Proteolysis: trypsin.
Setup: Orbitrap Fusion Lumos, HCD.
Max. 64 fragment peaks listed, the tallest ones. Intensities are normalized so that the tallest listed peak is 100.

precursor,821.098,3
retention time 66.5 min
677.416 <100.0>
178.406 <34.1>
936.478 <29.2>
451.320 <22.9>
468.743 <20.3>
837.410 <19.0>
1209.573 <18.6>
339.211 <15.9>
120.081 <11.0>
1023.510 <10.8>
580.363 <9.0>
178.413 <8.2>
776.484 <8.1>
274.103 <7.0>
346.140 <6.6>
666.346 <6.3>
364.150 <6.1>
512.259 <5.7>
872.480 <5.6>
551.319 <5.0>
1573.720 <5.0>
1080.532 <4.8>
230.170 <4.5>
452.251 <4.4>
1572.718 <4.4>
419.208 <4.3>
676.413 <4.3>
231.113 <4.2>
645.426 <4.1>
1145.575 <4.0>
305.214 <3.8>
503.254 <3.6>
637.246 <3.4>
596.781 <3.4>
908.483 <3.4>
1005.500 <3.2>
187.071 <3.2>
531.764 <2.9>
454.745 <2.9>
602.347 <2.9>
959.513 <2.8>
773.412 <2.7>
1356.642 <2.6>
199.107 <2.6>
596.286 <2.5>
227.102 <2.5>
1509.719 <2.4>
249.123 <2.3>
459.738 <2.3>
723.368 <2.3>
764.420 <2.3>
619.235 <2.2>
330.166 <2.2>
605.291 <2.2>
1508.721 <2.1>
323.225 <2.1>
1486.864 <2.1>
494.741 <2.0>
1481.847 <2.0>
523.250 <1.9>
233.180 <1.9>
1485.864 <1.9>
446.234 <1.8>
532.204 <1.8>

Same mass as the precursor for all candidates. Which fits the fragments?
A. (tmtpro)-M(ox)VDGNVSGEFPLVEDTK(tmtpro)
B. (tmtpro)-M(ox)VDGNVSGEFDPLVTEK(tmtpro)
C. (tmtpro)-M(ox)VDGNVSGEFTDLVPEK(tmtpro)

C fits best. The matched b and y ions number 11 for A, 12 for B and 16 for C.

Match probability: 99%
What each peak is: y3 677.416; b6 936.478; y1 451.320; b5 837.410; b9 1209.573; y3²⁺ 339.211; imm. F 120.081; b7 1023.510; y2 580.363; y4 776.484; int(SGE) 274.103; int(FTD-H2O) 346.140; b3 666.346; int(FTD) 364.150; b6-CH4SO 872.480; b2 551.319; b12 M+1 1573.720; b8 1080.532; b1 452.251; b12 1572.718; int(FT-H2O) 231.113; b9-CH4SO 1145.575; tag ion 305.214; a6 908.483; b7-H2O 1005.500; int(GE) 187.071; b3-CH4SO 602.347; b7-CH4SO 959.513; b5-CH4SO 773.412; b10 1356.642; int(PE-CO) 199.107; int(PE) 227.102; b12-CH4SO M+1 1509.719; int(FT) 249.123; b4 723.368; int(TDL) 330.166; b12-CH4SO 1508.721